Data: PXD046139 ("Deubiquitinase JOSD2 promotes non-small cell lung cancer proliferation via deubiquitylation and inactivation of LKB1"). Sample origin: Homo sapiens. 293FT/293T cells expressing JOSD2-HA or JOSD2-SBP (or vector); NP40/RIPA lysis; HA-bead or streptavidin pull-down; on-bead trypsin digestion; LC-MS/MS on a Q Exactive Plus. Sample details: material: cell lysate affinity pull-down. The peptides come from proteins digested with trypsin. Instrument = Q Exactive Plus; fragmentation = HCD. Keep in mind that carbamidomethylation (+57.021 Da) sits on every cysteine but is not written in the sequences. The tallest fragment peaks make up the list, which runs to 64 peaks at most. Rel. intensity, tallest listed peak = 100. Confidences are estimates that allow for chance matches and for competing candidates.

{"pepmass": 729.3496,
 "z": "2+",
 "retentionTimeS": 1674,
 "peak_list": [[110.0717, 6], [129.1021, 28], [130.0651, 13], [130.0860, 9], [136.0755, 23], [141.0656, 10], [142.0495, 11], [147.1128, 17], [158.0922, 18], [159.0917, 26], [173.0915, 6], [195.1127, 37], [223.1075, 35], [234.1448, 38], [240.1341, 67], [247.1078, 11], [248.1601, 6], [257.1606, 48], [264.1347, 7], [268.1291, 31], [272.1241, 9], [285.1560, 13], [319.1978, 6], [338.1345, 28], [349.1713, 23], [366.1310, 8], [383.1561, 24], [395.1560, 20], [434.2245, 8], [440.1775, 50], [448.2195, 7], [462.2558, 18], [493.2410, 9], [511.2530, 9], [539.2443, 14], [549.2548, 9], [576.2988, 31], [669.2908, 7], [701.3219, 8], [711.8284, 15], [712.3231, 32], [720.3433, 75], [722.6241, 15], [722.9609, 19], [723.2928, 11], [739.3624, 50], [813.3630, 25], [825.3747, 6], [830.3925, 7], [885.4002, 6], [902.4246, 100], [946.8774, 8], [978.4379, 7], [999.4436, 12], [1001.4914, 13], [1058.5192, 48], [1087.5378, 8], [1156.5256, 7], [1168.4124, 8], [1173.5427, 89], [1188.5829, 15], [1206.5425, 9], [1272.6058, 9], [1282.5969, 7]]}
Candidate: unidentified
Precursor neutral mass: 1456.685 Da